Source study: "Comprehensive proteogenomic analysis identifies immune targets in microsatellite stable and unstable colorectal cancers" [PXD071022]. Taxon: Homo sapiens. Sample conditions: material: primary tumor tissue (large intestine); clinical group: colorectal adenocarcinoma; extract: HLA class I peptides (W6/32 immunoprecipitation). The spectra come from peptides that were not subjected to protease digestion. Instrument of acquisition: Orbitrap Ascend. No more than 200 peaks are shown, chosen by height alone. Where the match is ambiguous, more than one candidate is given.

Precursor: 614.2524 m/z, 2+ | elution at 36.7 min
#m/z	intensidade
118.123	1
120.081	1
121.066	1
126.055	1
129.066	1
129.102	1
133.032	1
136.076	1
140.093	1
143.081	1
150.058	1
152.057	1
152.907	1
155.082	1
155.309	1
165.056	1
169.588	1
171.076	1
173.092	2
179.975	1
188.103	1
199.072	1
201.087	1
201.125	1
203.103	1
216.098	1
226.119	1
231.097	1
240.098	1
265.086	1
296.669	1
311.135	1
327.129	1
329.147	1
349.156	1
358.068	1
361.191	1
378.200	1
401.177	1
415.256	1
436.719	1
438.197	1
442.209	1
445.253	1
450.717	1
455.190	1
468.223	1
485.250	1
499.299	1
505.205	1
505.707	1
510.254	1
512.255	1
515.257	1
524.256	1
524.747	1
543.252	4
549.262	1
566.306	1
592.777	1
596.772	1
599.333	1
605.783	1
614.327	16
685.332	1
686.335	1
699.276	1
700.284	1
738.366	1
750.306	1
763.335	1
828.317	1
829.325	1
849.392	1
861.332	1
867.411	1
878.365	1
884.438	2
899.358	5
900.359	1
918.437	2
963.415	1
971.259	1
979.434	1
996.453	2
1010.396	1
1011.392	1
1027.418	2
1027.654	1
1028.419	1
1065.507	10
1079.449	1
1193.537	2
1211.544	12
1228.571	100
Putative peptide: AEQAERYDDM (very likely, 90%)
PTMs: none | Elemental formula: C49H74N14O21S | Monoisotopic mass: 1226.4874 Da | Share of listed intensity explained: 10% | Cleavages seen: 7 of 9 | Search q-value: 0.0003 | Measured neutral mass: 1226.490 Da | Order taken from the database: A1-E2, Y7-D8
Explained peaks: Y immonium = 136.076; y_1+ = 150.058; a_2+ = 173.092; b_2+ = 201.087; y_2+ = 265.086; b_3-H2O+ = 311.135; b_3+ = 329.147; y_8-H2O++ = 505.205; y_8-NH3++ = 505.707; b_6+ = 685.332; b_6+ M+1 = 686.335; y_5+ = 699.276; y_5+ M+1 = 700.284; y_6+ = 828.317; y_6+ M+1 = 829.325; y_7+ = 899.358; y_7+ M+1 = 900.359; b_8+ = 963.415; y_8-NH3+ = 1010.396; y_8-NH3+ M+1 = 1011.392; y_8+ = 1027.418; y_8+ M+1 = 1028.419